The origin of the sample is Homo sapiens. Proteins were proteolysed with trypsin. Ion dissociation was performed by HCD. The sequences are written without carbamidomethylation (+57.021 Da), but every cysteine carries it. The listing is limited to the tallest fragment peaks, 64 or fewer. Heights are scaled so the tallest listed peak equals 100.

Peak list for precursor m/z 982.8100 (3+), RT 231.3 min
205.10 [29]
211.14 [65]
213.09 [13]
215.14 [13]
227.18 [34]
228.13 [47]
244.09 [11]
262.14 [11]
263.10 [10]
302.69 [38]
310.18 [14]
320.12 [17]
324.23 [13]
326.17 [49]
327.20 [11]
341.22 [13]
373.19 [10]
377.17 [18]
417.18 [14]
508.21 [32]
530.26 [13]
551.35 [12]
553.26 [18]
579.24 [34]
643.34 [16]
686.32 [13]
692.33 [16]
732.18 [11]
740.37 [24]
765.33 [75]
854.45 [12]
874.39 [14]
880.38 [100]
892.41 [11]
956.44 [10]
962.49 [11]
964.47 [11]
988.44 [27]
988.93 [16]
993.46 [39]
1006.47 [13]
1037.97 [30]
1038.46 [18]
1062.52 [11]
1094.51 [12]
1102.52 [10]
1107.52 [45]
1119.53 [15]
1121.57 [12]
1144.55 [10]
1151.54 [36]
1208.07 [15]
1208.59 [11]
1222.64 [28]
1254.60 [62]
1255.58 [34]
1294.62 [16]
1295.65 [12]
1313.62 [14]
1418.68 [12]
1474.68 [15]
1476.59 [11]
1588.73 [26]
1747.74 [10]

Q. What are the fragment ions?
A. 880.38 is y8 | 1254.60 is y11 | 326.17 is internal-PLD | 1107.52 is y10 | 993.46 is y9 | 227.18 is b2 | 579.24 is y5 | 508.21 is y4 | 1588.73 is y14 | 377.17 is y3 | 692.33 is y6 | 1474.68 is y13 | 262.14 is y2 | 962.49 is b8 | 373.19 is internal-GMLA

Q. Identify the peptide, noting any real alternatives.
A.
1) LLSYINEEPLDANGYFNLGMLAMDDK (prob. 99%)

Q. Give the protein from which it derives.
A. Protein O-mannosyl-transferase TMTC3 (TMTC3, Q6ZXV5), residues 658 to 683.